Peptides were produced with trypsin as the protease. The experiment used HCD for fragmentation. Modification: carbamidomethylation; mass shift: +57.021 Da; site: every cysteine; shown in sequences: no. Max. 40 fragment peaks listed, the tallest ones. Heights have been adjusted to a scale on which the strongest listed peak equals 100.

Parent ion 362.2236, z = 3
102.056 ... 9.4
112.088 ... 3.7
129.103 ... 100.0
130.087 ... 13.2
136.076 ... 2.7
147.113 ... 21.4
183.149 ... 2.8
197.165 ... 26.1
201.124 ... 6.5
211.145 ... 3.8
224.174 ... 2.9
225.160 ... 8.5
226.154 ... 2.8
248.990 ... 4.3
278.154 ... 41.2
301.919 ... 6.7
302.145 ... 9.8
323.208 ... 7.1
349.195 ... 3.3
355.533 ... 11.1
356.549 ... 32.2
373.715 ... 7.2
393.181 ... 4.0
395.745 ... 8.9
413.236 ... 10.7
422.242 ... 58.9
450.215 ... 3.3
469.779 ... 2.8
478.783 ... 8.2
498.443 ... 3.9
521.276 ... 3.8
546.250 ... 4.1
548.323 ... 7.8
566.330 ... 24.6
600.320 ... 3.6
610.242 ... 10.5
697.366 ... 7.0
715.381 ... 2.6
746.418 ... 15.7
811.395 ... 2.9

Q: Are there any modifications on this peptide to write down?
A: None.

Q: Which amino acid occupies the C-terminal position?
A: The residue is lysine (K).

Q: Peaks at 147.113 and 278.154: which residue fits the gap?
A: The distance between the peaks is 131.041, which fits the residue mass of methionine (M), 131.040.

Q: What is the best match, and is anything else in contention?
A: KLPPKKDMK (prob. 0.99)

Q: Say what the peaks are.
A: 147.113 -> y1 | 278.154 -> y2 | 393.181 -> y3 | 521.276 -> y4 | 746.418 -> y6 | 373.715 -> y6^2 | 422.242 -> y7^2 | 478.783 -> y8^2 | 469.779 -> b8^2 | 129.103 -> y1-H2O | 130.087 -> y1-NH3 | 413.236 -> y7-H2O^2 | 224.174 -> b2-H2O | 225.160 -> b2-NH3 | 395.745 -> b7-NH3^2 | 356.549 -> precursor-NH3^3 | 183.149 -> int LP-CO | 211.145 -> int LP | 226.154 -> int PK | 323.208 -> int PPK | 566.330 -> int PPKKD | 600.320 -> int PKKDM | 697.366 -> int PPKKDM

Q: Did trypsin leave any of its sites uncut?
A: Missed cleavages: 3; C-terminal to K1, K5 and K6.

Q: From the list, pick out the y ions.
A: y1, y2, y3, y4, y6, y7 and y8.